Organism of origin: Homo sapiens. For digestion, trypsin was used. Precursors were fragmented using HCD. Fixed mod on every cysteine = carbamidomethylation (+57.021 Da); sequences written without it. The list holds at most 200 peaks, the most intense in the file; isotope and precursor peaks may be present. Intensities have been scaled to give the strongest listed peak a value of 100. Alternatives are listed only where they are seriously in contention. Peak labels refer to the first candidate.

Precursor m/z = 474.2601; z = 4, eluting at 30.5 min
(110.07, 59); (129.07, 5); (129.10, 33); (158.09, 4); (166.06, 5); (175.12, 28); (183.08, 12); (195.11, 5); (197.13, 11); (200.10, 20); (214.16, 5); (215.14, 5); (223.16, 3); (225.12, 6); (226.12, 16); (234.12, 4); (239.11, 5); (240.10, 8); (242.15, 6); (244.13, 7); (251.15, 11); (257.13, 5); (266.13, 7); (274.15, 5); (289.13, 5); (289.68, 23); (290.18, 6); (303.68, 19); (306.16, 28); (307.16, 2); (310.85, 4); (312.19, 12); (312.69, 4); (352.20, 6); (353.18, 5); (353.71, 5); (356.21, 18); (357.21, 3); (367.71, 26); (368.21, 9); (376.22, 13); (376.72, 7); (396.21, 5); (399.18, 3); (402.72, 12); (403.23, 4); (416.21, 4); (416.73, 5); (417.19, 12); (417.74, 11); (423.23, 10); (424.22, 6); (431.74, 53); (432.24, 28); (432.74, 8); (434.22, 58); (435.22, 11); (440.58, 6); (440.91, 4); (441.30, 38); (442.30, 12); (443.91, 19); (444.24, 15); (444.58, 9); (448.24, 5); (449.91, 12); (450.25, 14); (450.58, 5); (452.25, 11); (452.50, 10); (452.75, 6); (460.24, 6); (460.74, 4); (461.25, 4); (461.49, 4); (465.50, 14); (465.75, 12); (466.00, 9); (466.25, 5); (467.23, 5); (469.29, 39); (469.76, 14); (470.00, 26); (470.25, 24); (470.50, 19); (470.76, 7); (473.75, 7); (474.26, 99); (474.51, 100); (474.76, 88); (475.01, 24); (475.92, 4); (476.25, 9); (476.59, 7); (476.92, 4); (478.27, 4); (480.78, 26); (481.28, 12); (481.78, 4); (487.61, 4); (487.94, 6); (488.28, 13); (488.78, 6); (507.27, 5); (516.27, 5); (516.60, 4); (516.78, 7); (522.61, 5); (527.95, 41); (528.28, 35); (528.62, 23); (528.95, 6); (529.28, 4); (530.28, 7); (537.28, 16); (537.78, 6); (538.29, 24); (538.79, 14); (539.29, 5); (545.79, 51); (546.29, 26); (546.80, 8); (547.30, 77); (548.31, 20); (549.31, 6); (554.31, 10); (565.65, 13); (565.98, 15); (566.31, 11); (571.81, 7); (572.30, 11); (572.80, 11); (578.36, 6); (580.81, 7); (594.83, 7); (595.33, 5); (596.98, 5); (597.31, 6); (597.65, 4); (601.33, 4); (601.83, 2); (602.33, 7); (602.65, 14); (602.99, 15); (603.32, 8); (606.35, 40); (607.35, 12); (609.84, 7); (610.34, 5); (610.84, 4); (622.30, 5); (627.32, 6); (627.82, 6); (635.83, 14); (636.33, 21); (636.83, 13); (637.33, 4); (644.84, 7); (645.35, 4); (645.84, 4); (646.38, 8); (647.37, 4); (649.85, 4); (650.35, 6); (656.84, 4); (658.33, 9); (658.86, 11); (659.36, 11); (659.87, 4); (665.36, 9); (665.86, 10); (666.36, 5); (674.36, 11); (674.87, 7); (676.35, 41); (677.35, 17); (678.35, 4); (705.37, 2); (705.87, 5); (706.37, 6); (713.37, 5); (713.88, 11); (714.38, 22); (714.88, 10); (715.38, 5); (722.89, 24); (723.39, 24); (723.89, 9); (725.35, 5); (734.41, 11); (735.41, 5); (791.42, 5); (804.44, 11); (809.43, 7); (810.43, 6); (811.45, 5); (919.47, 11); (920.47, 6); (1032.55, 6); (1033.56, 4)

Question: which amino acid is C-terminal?
Arginine, written R.

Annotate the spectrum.
175.12 y1 +R, 306.16 y2 +M, 434.22 y3 +Q, 547.30 y4 +L, 274.15 y4²⁺, 676.35 y5 +E, 804.44 y6 +K, 402.72 y6²⁺, 919.47 y7 +D, 460.24 y7²⁺, 1032.55 y8 +I, 516.78 y8²⁺, 580.81 y9²⁺ +Q, 644.84 y10²⁺ +Q, 713.37 y11²⁺ +H, 475.92 y11³⁺, 356.21 b3 +RAQ, 469.29 b4 +I, 606.35 b5 +H, 303.68 b5²⁺, 734.41 b6 +Q, 367.71 b6²⁺, 431.74 b7²⁺ +Q, 488.28 b8²⁺ +I, 545.79 b9²⁺ +D, 609.84 b10²⁺ +K, 674.36 b11²⁺ +E, 449.91 b11³⁺, 487.61 b12³⁺ +L, 158.09 y1-NH3, 289.13 y2-NH3, 416.21 y3-H2O, 417.19 y3-NH3, 530.28 y4-NH3, 658.33 y5-H2O, 571.81 y9-H2O²⁺, 635.83 y10-H2O²⁺, 636.33 y10-NH3²⁺, 423.23 b7-NH3²⁺, 537.28 b9-NH3²⁺, 601.33 b10-NH3²⁺, 665.36 b11-H2O²⁺, 441.30 a4, 578.36 a5, 469.76 precursor-H2O⁴⁺, 470.00 precursor-NH3⁴⁺, 474.26 precursor⁴⁺, 200.10 internal AQ, 214.16 internal QI-CO, 223.16 internal IH-CO, 242.15 internal QI, 244.13 internal DK, 251.15 internal IH, 257.13 internal QQ, 266.13 internal HQ, 357.21 internal IDK, 450.25 internal AQIH, 507.27 internal QIHQ, 110.07 immonium H, 307.16 y2 iso1, 368.21 b6²⁺ iso1, 403.23 y6²⁺ iso1, 432.24 b7²⁺ iso1, 432.74 b7²⁺ iso2, 435.22 y3 iso1, 442.30 a4 iso1, 460.74 y7²⁺ iso1, 474.51 precursor⁴⁺ iso1, 474.76 precursor⁴⁺ iso2, 475.01 precursor⁴⁺ iso3, 487.94 b12³⁺ iso1, 488.78 b8²⁺ iso1, 537.78 b9-NH3²⁺ iso1, 546.29 b9²⁺ iso1, 546.80 b9²⁺ iso2, 548.31 y4 iso1, 549.31 y4 iso2, 601.83 b10-NH3²⁺ iso1, 607.35 b5 iso1, 610.34 b10²⁺ iso1, 610.84 b10²⁺ iso2, 636.83 y10-NH3²⁺ iso1, 637.33 y10-NH3²⁺ iso2, 645.35 y10²⁺ iso1, 665.86 b11-H2O²⁺ iso1, 666.36 b11-H2O²⁺ iso2, 674.87 b11²⁺ iso1, 677.35 y5 iso1, 678.35 y5 iso2, 920.47 y7 iso1, 1033.56 y8 iso1

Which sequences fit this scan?
RAQIHQQIDKELQMR
Confidence: 99%

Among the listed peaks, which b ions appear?
b3, b4, b5, b6, b7, b8, b9, b10, b11 and b12.

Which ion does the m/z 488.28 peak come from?
m/z 488.28 = b8²⁺; the first 8 residues (RAQIHQQI), charge 2+.